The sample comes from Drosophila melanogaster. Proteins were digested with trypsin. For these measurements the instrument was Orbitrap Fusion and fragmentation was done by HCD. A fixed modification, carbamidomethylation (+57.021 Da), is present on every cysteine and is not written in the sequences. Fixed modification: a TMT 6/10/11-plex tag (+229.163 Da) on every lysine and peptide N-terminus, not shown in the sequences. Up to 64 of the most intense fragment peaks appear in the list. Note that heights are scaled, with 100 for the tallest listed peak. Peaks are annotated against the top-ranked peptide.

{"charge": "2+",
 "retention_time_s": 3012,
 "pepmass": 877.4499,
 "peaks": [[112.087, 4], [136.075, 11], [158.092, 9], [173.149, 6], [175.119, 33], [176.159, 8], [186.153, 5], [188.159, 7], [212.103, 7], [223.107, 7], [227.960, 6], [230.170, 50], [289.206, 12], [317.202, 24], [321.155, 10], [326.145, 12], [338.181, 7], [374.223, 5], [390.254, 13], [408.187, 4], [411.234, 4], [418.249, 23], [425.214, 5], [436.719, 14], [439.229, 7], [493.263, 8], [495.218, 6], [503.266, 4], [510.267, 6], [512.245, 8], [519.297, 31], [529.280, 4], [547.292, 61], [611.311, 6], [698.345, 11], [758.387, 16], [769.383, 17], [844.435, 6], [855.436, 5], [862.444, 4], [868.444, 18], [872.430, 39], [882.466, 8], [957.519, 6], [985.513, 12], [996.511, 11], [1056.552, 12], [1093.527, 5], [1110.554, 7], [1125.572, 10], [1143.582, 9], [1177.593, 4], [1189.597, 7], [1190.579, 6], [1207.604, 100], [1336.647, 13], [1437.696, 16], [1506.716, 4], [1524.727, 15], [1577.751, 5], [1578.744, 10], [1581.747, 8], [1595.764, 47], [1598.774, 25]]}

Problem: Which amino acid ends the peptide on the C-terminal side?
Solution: Arginine [R].

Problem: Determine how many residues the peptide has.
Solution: 14 residues long.

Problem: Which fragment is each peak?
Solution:
112.087 immonium R-NH3
136.075 immonium Y
158.092 y1-NH3
175.119 y1
212.103 internal PN
230.170 tag ion
289.206 a1
317.202 b1
321.155 y2-NH3
326.145 internal PNN
338.181 y2
390.254 a2
408.187 y3-NH3
418.249 b2
425.214 y3
439.229 internal PNNL
495.218 y4-NH3
510.267 internal PNNLA
512.245 y4
519.297 a3
529.280 b3-H2O
547.292 b3
611.311 y5
698.345 y6
758.387 b5
769.383 y7
844.435 a6
868.444 prec-H2O++
872.430 b6
882.466 y8
957.519 a7
985.513 b7
996.511 y9
1056.552 b8
1093.527 y10-NH3
1110.554 y10
1125.572 b9-H2O
1143.582 b9
1189.597 y11-H2O
1190.579 y11-NH3
1207.604 y11
1336.647 y12
1437.696 y13

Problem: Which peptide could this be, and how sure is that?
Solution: STEPNNLASVSSYR, secure

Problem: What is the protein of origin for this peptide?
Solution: Large ribosomal subunit protein eL28 (RpL28, Q9VZS5), residues 30 to 43 (not unique: other genes encoding it, 1).

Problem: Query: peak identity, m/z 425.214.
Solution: The peak at m/z 425.214 comes from y3, that is, the last 3 residues (SYR), charge 1+.